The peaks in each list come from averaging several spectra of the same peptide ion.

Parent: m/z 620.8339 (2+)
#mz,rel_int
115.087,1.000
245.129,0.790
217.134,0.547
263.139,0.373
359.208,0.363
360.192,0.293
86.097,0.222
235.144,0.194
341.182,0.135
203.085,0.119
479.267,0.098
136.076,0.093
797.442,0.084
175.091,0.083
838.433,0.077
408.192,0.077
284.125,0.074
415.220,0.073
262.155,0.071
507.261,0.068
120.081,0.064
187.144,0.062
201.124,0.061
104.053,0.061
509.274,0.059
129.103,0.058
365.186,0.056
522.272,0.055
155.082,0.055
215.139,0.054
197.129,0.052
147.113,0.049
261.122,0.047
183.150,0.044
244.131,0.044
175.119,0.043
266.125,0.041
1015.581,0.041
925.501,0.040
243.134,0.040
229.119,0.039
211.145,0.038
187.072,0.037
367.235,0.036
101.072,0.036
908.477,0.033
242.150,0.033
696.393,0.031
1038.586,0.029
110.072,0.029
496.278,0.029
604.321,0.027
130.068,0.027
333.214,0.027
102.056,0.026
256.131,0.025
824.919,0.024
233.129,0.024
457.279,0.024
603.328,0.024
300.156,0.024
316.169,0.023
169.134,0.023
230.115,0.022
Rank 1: MALQTSLYSVK
Confidence: 99%
Other contenders: none close
Calculated monoisotopic mass: 1239.6533 Da; Matched intensity: 15%; Bond coverage: 7 of 10; Order not shown by the fragments: M1-A2, S6-L7, S9-V10
Explained peaks: L/I immonium 86.097 | Q immonium 101.072 | M immonium 104.053 | y1-H2O 129.103 | Y immonium 136.076 | y1 147.113 | a2 175.091 | b2 203.085 | b3 316.169 | y3 333.214 | y4 496.278 | y6 696.393 | y7 797.442 | y8 925.501 | y9 1038.586

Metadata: The sample was obtained from Escherichia coli. Precursors were fragmented using HCD.